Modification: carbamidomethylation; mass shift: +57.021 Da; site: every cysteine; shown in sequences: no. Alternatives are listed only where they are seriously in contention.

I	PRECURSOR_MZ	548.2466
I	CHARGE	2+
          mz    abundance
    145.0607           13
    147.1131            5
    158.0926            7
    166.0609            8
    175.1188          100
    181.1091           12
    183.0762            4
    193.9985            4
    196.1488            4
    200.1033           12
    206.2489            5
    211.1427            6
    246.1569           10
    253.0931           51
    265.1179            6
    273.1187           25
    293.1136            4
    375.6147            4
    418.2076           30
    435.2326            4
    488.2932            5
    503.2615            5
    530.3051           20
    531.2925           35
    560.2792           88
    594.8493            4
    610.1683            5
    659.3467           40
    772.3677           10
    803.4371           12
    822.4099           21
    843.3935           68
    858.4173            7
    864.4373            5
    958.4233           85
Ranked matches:
- HDAGEYTFR (prob. 99%)
Calculated mass: 1094.4781 Da
Species: Caenorhabditis elegans
Peak identities: {"175.12": "y1", "772.37": "y6", "843.39": "y7", "958.42": "y8", "253.09": "b2", "158.09": "y1-NH3", "265.12": "int YT", "293.11": "int EY"}

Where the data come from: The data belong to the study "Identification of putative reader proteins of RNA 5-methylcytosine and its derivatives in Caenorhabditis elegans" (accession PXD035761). The specimen is from Caenorhabditis elegans. The sample: material: whole worm lysate, RNA bait pulldown; time: gravid adult; medium: NGM plates with E. coli HB101. For digestion, trypsin was used. Tandem mass spectra were obtained on Q Exactive. Fragments with a clear isotope pattern were recalculated as singly charged ions.